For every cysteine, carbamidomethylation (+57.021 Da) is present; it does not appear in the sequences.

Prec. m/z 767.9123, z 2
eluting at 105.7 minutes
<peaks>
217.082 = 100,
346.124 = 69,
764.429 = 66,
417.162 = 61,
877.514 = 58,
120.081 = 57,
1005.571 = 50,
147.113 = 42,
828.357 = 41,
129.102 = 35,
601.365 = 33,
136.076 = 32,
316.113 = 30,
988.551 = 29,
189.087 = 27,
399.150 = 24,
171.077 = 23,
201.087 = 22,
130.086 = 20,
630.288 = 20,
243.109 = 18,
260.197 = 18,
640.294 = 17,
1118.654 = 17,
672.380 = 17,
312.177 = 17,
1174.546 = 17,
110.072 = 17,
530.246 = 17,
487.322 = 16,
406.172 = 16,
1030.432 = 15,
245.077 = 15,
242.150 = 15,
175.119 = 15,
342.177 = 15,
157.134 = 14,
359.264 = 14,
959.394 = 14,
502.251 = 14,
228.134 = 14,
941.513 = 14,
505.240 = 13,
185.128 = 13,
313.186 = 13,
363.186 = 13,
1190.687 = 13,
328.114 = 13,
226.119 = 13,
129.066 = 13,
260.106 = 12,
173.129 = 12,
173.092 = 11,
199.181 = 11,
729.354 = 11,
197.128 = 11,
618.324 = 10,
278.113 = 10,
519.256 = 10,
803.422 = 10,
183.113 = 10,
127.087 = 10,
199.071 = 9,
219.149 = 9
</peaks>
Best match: TDEALQLYNQVIK
Posterior probability: 0.99
Molecular formula: C68H111N17O23
Monoisotopic mass: 1533.8039 Da
Mass error: +4.0 ppm
Cleavages seen: 11 of 12
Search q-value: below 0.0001
Species: Dicentrarchus labrax
Interpreted peaks: 147.113: y1, 260.197: y2, 359.264: y3, 487.322: y4, 601.365: y5, 764.429: y6, 877.514: y7, 1005.571: y8, 1118.654: y9, 217.082: b2, 346.124: b3, 417.162: b4, 530.246: b5, 129.102: y1-H2O, 130.086: y1-NH3, 988.551: y8-NH3, 199.071: b2-H2O, 328.114: b3-H2O, 399.150: b4-H2O, 640.294: b6-H2O, 189.087: a2, 502.251: a5, 157.134: int AL-CO, 173.092: int EA-CO, 185.128: int AL, 201.087: int EA, 228.134: int QV, 242.150: int LQ, 243.109: int NQ, 245.077: int DE, 278.113: int YN, 313.186: int ALQ, 316.113: int DEA, 342.177: int NQV, 406.172: int YNQ, 505.240: int YNQV, 519.256: int QLYN, 136.076: Imm-Y

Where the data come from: The biological source of the sample is Dicentrarchus labrax. European seabass juveniles were fed plant-based diets with four dietary methionine levels (0.77%, 1%, 1.36% and 1.66% w/w; 1% is the reference diet) for 85 days in triplicate tanks. Liver proteomes of three fish per tank (nine per diet) were compared by label-free shotgun proteomics to assess the hepatic response to methionine supplementation. The sample: material: liver; time: 85 days of feeding. The proteins had been digested by trypsin. Measurements were performed with Q Exactive as the instrument.